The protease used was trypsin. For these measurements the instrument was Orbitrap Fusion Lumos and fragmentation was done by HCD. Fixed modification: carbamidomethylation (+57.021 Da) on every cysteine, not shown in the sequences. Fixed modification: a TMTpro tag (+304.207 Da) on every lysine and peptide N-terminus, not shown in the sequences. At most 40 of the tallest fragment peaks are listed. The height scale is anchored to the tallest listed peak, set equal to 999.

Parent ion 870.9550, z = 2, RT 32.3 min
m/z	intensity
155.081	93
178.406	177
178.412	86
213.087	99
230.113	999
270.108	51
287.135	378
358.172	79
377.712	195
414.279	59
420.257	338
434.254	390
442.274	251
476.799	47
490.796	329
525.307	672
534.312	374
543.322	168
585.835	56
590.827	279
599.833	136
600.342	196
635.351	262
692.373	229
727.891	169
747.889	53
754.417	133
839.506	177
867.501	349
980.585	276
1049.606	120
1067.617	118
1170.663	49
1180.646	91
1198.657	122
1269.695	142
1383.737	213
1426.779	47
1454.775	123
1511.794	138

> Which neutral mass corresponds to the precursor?
Applying (m/z − 1.00728) × 2 yields 1739.895 Da.

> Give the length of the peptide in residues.
Number of residues: 15.

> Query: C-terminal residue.
Asparagine (N)

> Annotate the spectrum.
y2 +PN (230.11) | y3 +G (287.14) | y4 +A (358.17) | b1 +H (442.27) | b2 +T (543.32) | b3 +G (600.34) | b5 +PG (754.42) | b6 +I (867.50) | b7 +L (980.59) | b7^2 (490.80) | b8 +S (1067.62) | b8^2 (534.31) | b9 +M (1198.66) | b9^2 (599.83) | b10 +A (1269.70) | b10^2 (635.35) | b11 +N (1383.74) | b11^2 (692.37) | b12 +A (1454.78) | b12^2 (727.89) | b13 +G (1511.79) | y2-NH3 (213.09) | y3-NH3 (270.11) | b2-H2O (525.31) | b8-H2O (1049.61) | b9-H2O (1180.65) | b9-H2O^2 (590.83) | b13-NH3^2 (747.89) | a1 (414.28) | a6 (839.51) | a9 (1170.66) | a12 (1426.78) | internal-GP (155.08)

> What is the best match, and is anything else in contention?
{"HTGPGILSMANAGPN": "99%"}

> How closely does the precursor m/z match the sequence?
Calculated m/z 870.9547 implies an error of +0.3 ppm.